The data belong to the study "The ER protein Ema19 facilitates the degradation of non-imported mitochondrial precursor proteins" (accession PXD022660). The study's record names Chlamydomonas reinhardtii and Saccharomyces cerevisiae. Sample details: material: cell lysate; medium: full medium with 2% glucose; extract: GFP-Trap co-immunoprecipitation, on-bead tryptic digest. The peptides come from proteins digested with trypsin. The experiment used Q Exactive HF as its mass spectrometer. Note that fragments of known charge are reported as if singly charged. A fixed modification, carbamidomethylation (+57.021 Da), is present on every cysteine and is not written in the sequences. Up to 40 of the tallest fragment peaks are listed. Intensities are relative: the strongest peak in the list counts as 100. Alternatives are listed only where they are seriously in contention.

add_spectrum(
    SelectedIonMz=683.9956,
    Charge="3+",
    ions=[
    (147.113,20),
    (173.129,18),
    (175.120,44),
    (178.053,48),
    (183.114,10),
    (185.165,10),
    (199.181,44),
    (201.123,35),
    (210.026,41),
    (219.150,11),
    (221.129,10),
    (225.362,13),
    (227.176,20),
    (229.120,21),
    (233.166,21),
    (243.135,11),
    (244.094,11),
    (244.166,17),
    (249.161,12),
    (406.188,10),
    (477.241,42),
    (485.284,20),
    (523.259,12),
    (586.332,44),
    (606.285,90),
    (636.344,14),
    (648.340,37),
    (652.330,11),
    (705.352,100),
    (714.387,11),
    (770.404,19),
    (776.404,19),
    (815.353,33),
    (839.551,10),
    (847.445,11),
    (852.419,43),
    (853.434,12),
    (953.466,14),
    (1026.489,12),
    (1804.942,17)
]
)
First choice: TKEYLEFDATFVESNTR, fairly high, 90%
PTMs: none
Molecular formula: C91H136N22O32
Theoretical neutral mass: 2048.9691 Da
Error: -2.0 ppm
Share of listed intensity explained: 33%
Source protein: Suppressor protein STM1 (STM1, P39015)
Residues: 203-219
Protein's organism: Saccharomyces cerevisiae
Observed mass: 2048.965 Da
Peak identities: {"705.352": "y6", "606.285": "y5", "175.120": "y1", "852.419": "y7", "477.241": "y4", "953.466": "y8"}